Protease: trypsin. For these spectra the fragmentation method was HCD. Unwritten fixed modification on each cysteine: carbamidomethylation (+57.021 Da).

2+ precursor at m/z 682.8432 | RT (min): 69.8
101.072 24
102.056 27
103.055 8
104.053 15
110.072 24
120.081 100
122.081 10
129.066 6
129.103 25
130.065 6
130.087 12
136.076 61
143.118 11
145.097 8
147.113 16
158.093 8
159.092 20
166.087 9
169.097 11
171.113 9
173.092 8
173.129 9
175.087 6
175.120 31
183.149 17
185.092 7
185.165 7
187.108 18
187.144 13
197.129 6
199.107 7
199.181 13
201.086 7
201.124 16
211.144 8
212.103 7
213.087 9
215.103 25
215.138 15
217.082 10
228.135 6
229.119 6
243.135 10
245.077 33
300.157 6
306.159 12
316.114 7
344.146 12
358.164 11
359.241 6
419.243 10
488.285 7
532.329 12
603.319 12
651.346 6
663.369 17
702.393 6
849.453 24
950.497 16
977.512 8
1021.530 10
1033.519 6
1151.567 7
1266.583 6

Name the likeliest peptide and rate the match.
VDEATWMLLMR
Certainty: 99%

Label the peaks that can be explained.
y1+	175.120
E immonium	102.056
b2+	215.103
y6+	849.453
W immonium	159.092
a2+	187.108
y5+	663.369
y7+	950.497
M immonium	104.053
y4+	532.329
b3+	344.146
y2+	306.159
y8+	1021.530
y3+	419.243
y1-NH3+	158.093
internal DEA	316.114

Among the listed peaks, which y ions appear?
y1, y2, y3, y4, y5, y6, y7 and y8.

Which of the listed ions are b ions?
b2 and b3.

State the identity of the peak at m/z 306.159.
What appears at m/z 306.159 is y2+, namely the last 2 residues (MR), charge 1+.

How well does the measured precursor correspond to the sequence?
By calculation the m/z is 682.8387, which means an error of +6.6 ppm.